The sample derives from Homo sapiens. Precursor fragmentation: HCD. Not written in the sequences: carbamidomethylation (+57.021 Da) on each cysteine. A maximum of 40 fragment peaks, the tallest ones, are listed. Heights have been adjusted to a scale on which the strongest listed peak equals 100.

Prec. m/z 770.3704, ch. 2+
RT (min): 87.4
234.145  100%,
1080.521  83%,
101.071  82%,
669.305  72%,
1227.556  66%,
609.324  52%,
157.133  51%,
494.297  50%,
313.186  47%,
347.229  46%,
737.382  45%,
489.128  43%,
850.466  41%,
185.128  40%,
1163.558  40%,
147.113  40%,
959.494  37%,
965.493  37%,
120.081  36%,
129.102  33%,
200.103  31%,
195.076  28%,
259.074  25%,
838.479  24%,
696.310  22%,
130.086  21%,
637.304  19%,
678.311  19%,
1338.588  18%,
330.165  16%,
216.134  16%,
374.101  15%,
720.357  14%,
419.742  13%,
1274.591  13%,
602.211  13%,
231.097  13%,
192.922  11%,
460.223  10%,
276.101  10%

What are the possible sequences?
LAQM[Oxidation]DDLQDFLSK
Reliability: 99%

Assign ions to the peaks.
imm. Q 101.071
imm. F 120.081
y(1)-H2O 129.102
y(1)-NH3 130.086
y(1) 147.113
a(2) 157.133
b(2) 185.128
internal AQ 200.103
y(2)-H2O 216.134
y(2) 234.145
internal QM[Oxidation] 276.101
b(3) 313.186
y(3) 347.229
b(4) 460.223
y(4) 494.297
y(5) 609.324
y(11)-H2O(2+) 669.305
y(11)(2+) 678.311
y(6)-NH3 720.357
y(6) 737.382
y(7) 850.466
y(8) 965.493
y(9) 1080.521
y(10)-CH4SO 1163.558
y(10) 1227.556
y(11)-NH3 1338.588

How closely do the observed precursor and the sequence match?
The calculated m/z equals 770.3716; accordingly, the error equals -1.6 ppm.